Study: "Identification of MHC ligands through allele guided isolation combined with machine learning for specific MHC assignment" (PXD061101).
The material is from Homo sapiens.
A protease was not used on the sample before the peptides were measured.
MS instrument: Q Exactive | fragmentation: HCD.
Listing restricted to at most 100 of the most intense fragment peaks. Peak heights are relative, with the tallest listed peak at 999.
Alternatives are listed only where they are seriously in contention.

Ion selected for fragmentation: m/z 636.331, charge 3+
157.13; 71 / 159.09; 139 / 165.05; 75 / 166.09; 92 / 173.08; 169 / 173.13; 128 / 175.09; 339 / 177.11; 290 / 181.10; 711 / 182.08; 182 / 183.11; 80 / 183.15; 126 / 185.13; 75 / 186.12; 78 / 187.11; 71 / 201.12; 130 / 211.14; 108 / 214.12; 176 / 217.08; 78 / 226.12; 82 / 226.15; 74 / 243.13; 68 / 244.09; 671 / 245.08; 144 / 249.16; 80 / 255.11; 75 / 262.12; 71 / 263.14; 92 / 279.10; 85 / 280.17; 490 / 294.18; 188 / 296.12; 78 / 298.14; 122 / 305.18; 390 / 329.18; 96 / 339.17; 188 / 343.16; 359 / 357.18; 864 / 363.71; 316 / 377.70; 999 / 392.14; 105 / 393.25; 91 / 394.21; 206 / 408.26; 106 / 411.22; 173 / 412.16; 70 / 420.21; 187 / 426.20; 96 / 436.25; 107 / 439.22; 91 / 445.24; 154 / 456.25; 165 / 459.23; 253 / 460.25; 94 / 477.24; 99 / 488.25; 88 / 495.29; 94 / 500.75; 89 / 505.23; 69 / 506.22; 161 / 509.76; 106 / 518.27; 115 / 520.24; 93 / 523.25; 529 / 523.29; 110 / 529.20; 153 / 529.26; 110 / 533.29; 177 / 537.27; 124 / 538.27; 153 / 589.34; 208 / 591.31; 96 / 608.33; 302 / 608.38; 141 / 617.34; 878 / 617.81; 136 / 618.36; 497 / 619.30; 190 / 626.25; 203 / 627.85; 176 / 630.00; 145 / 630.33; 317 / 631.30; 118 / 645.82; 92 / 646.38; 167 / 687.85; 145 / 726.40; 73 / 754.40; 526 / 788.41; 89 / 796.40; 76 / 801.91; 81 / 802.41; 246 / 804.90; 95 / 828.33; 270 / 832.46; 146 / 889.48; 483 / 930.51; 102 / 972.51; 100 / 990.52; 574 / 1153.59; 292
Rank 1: DRVFVHYTGWLLDGTK (confident)
Elemental formula: C89H131N23O24
Explained intensity: 36%
Bonds covered: 10 of 15
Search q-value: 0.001
Measured neutral mass: 1905.971 Da
Order not fixed by the main ion series: D1-F4, G14-K16
Fragment matches: W immonium (159.09); b2-17 (255.11); y3 (305.18); b6^2 (377.70); y4 (420.21); y8^2 (445.24); b7^2 (459.23); b8-18^2 (500.75); b8^2 (509.76); b4 (518.27); b9-18^2 (529.26); y5 (533.29); b9^2 (538.27); a5 (589.34); b5 (617.34); precursor-18^3 (630.33); b10^2 (631.30); y11^2 (645.82); y6 (646.38); b11^2 (687.85); a6 (726.40); b6 (754.40); b13^2 (801.91); y7 (832.46); y8 (889.48); y9-18 (972.51); y9 (990.52); y10 (1153.59)